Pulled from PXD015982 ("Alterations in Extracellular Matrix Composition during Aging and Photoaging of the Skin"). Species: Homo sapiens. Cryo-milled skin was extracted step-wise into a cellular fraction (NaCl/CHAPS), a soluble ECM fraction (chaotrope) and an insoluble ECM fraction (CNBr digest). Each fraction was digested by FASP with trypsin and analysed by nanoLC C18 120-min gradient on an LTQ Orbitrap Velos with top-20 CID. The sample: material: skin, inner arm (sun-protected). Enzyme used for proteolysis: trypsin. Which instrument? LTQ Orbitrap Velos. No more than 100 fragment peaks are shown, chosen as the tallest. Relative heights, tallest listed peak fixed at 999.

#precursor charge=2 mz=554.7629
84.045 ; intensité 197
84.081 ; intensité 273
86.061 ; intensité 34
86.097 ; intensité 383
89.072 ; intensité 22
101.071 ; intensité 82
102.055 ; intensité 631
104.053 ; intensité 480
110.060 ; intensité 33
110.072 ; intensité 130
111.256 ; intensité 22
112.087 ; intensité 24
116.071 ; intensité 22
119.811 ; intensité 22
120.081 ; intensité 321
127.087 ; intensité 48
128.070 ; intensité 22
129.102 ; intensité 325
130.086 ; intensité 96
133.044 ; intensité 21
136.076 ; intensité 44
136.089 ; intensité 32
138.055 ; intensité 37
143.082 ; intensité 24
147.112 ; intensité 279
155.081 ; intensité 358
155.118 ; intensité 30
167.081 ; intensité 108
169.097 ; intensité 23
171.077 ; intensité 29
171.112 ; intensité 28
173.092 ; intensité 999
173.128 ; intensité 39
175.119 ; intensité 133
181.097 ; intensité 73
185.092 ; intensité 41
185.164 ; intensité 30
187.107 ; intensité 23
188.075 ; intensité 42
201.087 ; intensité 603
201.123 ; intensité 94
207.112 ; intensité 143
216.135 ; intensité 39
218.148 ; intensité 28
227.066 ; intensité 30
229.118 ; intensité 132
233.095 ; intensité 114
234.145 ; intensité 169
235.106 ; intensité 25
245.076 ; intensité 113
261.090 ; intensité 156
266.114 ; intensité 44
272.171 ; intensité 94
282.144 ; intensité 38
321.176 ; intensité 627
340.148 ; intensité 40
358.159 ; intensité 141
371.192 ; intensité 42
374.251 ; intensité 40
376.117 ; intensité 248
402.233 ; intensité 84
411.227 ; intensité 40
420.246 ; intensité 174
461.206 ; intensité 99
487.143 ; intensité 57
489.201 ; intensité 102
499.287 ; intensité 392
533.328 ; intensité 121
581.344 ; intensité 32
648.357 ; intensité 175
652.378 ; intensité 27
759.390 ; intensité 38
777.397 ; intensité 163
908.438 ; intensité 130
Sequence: AEMEDLVSSK
Certainty: 99%
Also possible: nothing close
Monoisotopic mass: 1107.5118 Da; Explained intensity: 71%; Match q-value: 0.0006; Precursor neutral mass: 1107.511 Da
What each peak is: a2 173.092 | Imm-E 102.055 | y3 321.176 | b2 201.087 | Imm-M 104.053 | Imm-L/I 86.097 | y1-H2O 129.102 | y1 147.112 | Imm-K-NH3 84.081 | int MED 376.117 | Imm-E-H2O 84.045 | y6 648.357 | y4 420.246 | y2 234.145 | y7 777.397 | int EM 261.090 | int EDL 358.159 | int DL 229.118 | y8 908.438 | y5 533.328 | int EM-CO 233.095 | int ED 245.076 | int MEDL 489.201 | y1-NH3 130.086 | int DL-CO 201.123 | y4-H2O 402.233 | int EDL-H2O 340.148 | y2-H2O 216.135 | y7-H2O 759.390 | int ED-H2O 227.066 | int VS 187.107 | int VS-H2O 169.097